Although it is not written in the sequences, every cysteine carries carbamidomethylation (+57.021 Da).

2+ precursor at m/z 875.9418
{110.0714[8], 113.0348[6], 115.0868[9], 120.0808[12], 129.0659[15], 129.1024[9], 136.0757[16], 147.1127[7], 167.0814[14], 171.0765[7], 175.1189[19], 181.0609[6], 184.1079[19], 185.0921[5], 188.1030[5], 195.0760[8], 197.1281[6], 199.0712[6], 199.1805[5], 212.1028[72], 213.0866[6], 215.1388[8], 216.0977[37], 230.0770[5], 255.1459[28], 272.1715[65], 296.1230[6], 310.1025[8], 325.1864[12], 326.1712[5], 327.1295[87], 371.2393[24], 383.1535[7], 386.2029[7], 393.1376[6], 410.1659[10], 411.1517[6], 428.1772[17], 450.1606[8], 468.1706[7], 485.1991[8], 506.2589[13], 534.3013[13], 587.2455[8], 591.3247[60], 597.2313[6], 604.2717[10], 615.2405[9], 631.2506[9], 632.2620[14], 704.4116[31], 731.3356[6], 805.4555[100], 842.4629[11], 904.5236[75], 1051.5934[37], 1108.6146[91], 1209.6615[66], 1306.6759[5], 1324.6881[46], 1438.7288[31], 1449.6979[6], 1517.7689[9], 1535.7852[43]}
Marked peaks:
ion	m/z
y1 +R	175.1189
y2 +P	272.1715
y3 +V	371.2393
y4 +Y	534.3013
y5 +G	591.3247
y6 +L	704.4116
y7 +T	805.4555
y8 +V	904.5236
y9 +F	1051.5934
y10 +G	1108.6146
y11 +T	1209.6615
y12 +D	1324.6881
y13 +N	1438.7288
y14 +P	1535.7852
b2 +TN	216.0977
y2-NH3	255.1459
y12-H2O	1306.6759
y14-H2O	1517.7689
b2-NH3	199.0712
b3-NH3	296.1230
b4-NH3	410.1659
a2	188.1030
internal NP-CO	184.1079
internal VP	197.1281
internal NP	212.1028
internal TL	215.1388
internal ND	230.0770
internal PND	327.1295
internal PNDT	428.1772
internal PNDTG	485.1991
imm F	120.0808
imm Y	136.0757
Top candidate: TNPNDTGFVTLGYVPR
P(correct): 0.99
Elemental formula: C78H119N21O25
Precursor mass error: +0.3 ppm
Bonds covered: 14 of 15
Neutral mass: 1749.869 Da

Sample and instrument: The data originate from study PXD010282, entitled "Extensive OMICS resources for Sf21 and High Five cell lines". Species in the dataset: Spodoptera frugiperda and Trichoplusia ni. Experimental condition: strain: Sf21; material: cells; extract: tryptic peptides, high pH reversed-phase prefractionated; method: MaxQuant Andromeda peak list, HCD FTMS. Protease used: trypsin. Charge deconvolution was applied to those fragments whose charge was readable.